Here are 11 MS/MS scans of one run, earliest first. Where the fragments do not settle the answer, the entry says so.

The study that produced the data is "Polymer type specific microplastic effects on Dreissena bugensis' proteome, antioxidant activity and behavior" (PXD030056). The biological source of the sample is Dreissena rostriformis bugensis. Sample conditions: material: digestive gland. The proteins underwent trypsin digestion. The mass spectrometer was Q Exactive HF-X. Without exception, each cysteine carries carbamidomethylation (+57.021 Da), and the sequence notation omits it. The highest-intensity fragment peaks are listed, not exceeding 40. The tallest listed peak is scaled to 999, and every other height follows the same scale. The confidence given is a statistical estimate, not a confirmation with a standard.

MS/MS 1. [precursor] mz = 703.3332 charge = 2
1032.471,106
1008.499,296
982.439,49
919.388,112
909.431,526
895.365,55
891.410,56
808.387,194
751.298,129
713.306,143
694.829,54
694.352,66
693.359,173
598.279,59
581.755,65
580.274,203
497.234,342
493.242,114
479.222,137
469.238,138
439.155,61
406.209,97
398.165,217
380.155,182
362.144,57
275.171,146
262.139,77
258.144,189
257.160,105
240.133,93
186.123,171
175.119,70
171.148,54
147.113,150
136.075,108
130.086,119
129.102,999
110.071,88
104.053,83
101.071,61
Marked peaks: 147.113 y1 +K, 275.171 y2 +Q, 580.274 y5 +ASM(ox), 693.359 y6 +L, 808.387 y7 +D, 909.431 y8 +T, 1008.499 y9 +V, 398.165 b4, 497.234 b5 +V, 598.279 b6 +T, 713.306 b7 +D, 129.102 y1-H2O, 130.086 y1-NH3, 257.160 y2-H2O, 258.144 y2-NH3, 380.155 b4-H2O, 479.222 b5-H2O, 469.238 a5, 186.123 int. GK, 101.071 immonium Q, 104.053 immonium M
Best candidate: DN(-nh3)GKVTDLASM(ox)QK
ID confidence: 0.70
Other candidates: something unlisted (0.30)

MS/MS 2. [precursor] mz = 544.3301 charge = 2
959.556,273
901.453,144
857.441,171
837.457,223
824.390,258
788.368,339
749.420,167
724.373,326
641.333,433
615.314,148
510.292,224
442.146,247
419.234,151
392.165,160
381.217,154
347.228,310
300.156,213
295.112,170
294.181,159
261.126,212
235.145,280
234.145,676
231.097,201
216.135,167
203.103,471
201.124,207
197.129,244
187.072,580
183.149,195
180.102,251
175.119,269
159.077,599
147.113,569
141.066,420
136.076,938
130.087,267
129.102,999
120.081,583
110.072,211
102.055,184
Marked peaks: 147.113 y1 +K, 749.420 y6, 959.556 y8 +PL, 129.102 y1-H2O, 130.087 y1-NH3, 120.081 immonium F
Best candidate: KPLVDFQIK
ID confidence: 0.70
Other candidates: something unlisted (0.30)

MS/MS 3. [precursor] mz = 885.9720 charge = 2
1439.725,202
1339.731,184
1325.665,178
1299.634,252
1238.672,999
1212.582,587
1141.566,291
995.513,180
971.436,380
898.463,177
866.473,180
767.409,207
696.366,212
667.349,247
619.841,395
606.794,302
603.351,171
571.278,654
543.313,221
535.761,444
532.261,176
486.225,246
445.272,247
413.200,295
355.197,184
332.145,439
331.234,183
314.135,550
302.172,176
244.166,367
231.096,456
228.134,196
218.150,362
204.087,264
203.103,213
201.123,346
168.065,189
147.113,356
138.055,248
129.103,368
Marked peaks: 147.113 y1 +K, 218.150 y2 +A, 331.234 y3 +L, 445.272 y4 +N, 971.436 b8, 486.225 b8²⁺, 535.761 b9²⁺ +V, 1141.566 b10 +A, 571.278 b10²⁺, 1212.582 b11 +A, 606.794 b11²⁺, 1325.665 b12 +I, 1439.725 b13 +N, 129.103 y1-H2O, 201.123 y2-NH3
Best candidate: RQVEEAEEVAAINLAK via the M+1 peak
ID confidence: 0.99
Backbone bonds with an ion: 8 of 15

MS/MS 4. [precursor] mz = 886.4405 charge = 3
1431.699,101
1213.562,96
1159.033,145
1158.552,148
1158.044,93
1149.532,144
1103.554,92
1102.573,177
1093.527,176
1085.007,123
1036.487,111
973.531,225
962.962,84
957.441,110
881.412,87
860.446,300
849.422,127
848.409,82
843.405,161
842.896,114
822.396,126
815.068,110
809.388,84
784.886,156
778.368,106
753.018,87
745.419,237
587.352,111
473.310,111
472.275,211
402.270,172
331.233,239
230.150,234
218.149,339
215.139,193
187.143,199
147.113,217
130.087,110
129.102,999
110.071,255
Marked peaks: 147.113 y1 +K, 218.149 y2 +A, 331.233 y3 +L, 402.270 y4 +A, 473.310 y5 +A, 587.352 y6 +N, 745.419 y8 +SA, 860.446 y9 +D, 973.531 y10 +L, 1102.573 y11 +E, 784.886 y15²⁺, 962.962 y18²⁺ +DLQ, 1093.527 y20²⁺ +NF, 1158.044 y21²⁺ +E, 815.068 y22³⁺ +K, 215.139 b2 +LT, 472.275 b4 +KE, 848.409 b7 +NFD, 842.896 b14²⁺, 129.102 y1-H2O, 130.087 y1-NH3, 1085.007 y20-NH3²⁺, 1149.532 y21-NH3²⁺, 187.143 a2, 230.150 int. TK, 110.071 immonium H, 843.405 b14²⁺ M+1, 1158.552 y21²⁺ M+1
Best candidate: LTKENFDLQH(ox)ANQELDSANAALAK
ID confidence: 0.50
Other candidates: something unlisted (0.50)

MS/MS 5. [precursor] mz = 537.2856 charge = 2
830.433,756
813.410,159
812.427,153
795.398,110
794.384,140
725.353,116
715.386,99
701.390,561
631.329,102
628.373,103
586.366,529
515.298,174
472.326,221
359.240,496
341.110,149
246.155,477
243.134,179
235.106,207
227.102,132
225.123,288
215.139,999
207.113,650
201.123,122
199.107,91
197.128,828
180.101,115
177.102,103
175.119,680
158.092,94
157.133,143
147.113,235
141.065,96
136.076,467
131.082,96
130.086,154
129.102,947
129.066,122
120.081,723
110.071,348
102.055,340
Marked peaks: 175.119 y1 +R, 246.155 y2 +A, 359.240 y3 +L, 472.326 y4 +L, 586.366 y5 +N, 701.390 y6 +D, 830.433 y7 +E, 243.134 b2 +EL, 158.092 y1-NH3, 812.427 y7-H2O, 813.410 y7-NH3, 225.123 b2-H2O, 102.055 a1, 215.139 a2
Best candidate: ELEDNLLAR via the M+1 peak
ID confidence: 0.99
Backbone bonds with an ion: 7 of 8

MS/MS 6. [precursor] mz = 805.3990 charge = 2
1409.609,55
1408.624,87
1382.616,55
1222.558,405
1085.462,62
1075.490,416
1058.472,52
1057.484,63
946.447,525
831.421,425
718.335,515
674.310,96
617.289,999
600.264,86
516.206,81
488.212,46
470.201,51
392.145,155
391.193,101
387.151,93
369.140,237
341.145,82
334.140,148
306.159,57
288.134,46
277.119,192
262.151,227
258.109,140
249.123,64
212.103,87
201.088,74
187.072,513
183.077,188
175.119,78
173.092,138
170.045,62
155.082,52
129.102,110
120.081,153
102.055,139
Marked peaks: 175.119 y1 +R, 306.159 y2 +M, 1085.462 y9, 1382.616 y12 +PTV, 718.335 b13²⁺, 120.081 immonium F
Best candidate: VKPTVFSDVTDDMR
ID confidence: 0.35
Other candidates: something unlisted (0.65)

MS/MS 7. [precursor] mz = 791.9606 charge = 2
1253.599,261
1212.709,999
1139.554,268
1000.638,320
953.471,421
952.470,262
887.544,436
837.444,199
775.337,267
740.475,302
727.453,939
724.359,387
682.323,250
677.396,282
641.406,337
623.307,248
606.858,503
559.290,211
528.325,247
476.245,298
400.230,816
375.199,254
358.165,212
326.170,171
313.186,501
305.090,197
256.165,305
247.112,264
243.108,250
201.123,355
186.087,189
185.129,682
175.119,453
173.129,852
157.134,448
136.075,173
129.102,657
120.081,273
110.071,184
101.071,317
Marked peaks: 175.119 y1 +R, 400.230 y3 +PQ, 528.325 y4 +K, 641.406 y5 +L, 740.475 y6 +V, 887.544 y7 +F, 1000.638 y8 +L, 1212.709 y10 +PD, 606.858 y10²⁺, 185.129 b2 +AL, 256.165 b3 +A, 157.134 a2, 186.087 int. AN, 326.170 int. PDL, 101.071 immonium Q, 120.081 immonium F
Best candidate: ALANPDLFVLKPQR via the M+1 peak
ID confidence: 0.99
Backbone bonds with an ion: 10 of 13

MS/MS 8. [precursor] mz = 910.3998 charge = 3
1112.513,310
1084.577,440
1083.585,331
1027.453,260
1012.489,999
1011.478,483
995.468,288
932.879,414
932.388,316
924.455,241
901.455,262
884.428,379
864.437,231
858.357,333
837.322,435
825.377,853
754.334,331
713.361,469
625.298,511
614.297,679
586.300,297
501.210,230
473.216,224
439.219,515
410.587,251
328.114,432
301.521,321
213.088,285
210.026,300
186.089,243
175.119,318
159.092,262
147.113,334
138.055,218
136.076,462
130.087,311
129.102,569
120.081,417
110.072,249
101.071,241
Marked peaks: 147.113 y1 +K, 439.219 y3 +YE, 625.298 y4 +W, 754.334 y5 +E, 825.377 y6 +A, 924.455 y7 +V, 1011.478 y8 +S, 858.357 y14²⁺, 501.210 b4, 614.297 b5 +I, 713.361 b6 +V, 884.428 b8 +GN, 1012.489 b9 +Q, 129.102 y1-H2O, 130.087 y1-NH3, 995.468 b9-NH3, 473.216 a4, 586.300 a5, 213.088 int. PD, 328.114 int. PDD, 101.071 immonium Q, 110.072 immonium H, 120.081 immonium F, 136.076 immonium Y, 159.092 immonium W
Best candidate: FTDHIVGNQPDDEM(ox)TSVAEWYEK via the M+2 peak
ID confidence: 0.85
Other candidates: FTDHIVGNQP(ox)DDEMTSVAEWYEK via the M+2 peak (0.10)
Backbone bonds with an ion: 12 of 22

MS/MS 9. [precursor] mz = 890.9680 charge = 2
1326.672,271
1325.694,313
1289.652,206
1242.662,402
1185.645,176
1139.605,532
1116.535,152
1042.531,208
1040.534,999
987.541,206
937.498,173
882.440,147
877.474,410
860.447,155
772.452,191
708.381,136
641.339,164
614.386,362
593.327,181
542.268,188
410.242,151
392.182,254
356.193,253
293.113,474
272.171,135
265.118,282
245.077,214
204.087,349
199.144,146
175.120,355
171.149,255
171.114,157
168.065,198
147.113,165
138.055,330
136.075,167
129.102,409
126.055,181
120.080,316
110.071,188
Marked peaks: 175.120 y1 +R, 877.474 y9, 1040.534 y10 +Y, 1139.605 y11 +V, 1325.694 y12 +W, 199.144 b2 +VV, 641.339 b7, 860.447 y9-NH3, 171.149 a2, 136.075 immonium Y
Best candidate: VVAGGAWVYSTTAAATVR via the M+1 peak
ID confidence: 0.90
Backbone bonds with an ion: 6 of 17

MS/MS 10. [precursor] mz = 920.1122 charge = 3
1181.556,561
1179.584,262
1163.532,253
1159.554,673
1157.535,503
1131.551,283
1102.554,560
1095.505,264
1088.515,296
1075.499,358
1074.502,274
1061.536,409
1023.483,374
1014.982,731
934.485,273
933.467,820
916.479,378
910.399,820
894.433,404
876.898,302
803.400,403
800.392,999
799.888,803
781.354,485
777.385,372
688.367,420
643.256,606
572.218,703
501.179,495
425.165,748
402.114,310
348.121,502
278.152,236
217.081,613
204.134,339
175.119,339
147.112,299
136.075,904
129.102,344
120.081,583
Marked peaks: 175.119 y1 +R, 777.385 y6, 933.467 y8 +GV, 1061.536 y9 +Q, 799.888 y14²⁺, 1088.515 b9, 1159.554 b10 +A, 1131.551 a10, 425.165 int. PPDD, 120.081 immonium F, 136.075 immonium Y, 800.392 y14²⁺ M+1
Best candidate: LALHFYNNDAPPDDIQGVTELMQR via the M+1 peak
ID confidence: 0.90
Backbone bonds with an ion: 6 of 23

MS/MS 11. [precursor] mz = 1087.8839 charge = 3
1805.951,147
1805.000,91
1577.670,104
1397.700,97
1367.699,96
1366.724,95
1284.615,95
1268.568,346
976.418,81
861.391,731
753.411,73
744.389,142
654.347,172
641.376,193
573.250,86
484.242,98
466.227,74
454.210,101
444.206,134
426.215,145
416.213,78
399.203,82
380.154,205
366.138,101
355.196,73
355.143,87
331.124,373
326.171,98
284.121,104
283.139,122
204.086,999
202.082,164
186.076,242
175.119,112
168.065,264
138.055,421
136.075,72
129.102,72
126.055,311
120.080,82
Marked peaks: 641.376 y5, 1367.699 y11, 1805.951 y15, 202.082 b2 +SN, 331.124 b3 +E, 444.206 b4 +I, 573.250 b5 +E, 129.102 y1-H2O, 416.213 a4, 120.080 immonium F, 136.075 immonium Y
Best candidate: SNEIEMPISGIADVPLDISFSLQ(deam)YPHFLK
ID confidence: 0.90
Mass error: -0.5 ppm
Backbone bonds with an ion: 7 of 28